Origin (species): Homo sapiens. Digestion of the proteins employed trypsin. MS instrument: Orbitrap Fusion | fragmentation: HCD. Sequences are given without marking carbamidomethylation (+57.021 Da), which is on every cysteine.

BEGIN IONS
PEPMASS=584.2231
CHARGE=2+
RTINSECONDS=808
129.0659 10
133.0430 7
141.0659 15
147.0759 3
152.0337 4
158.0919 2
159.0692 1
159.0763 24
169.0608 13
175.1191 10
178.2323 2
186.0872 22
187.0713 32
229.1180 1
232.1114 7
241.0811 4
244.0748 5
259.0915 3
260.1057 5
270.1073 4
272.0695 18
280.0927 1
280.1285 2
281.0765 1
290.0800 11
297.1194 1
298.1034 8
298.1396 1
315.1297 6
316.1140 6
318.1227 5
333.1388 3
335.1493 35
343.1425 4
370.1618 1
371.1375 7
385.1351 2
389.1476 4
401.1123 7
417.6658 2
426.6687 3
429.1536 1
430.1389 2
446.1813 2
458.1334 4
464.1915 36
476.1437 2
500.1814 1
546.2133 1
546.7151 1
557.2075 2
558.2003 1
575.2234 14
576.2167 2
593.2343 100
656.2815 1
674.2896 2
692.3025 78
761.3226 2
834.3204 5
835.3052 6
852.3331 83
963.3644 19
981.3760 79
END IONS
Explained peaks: 133.0430 = Imm-C(cam), 158.0919 = y1-NH3, 159.0763 = a2, 169.0608 = b2-H2O, 175.1191 = y1, 187.0713 = b2, 229.1180 = int VE, 232.1114 = int CV-CO, 241.0811 = int Q[Deamidated]E-H2O, 259.0915 = int Q[Deamidated]E, 260.1057 = int CV, 272.0695 = int EC-H2O, 290.0800 = int EC, 297.1194 = y4(2+), 298.1034 = b3-H2O, 316.1140 = b3, 318.1227 = y2-NH3, 335.1493 = y2, 371.1375 = int ECV-H2O, 389.1476 = int ECV, 417.6658 = y6-H2O(2+), 426.6687 = y6(2+), 446.1813 = y3-H2O, 458.1334 = b4-H2O, 464.1915 = y3, 476.1437 = b4, 557.2075 = b5-H2O, 575.2234 = y4-H2O, 593.2343 = y4, 674.2896 = y5-H2O, 692.3025 = y5, 834.3204 = y6-H2O, 835.3052 = y6-NH3, 852.3331 = y6, 963.3644 = y7-H2O, 981.3760 = y7
Likeliest peptide: GQ[Deamidated]ECVEECR (95%)
Mods: deamidation on Q2 | Chemical formula: C43H70N14O20S2 | Calculated mass: 1166.4332 Da | Intensity explained: 86% | Cleavages seen: 7 of 8 | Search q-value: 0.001 | Taxon: Homo sapiens | Order not shown by the fragments: G1-Q2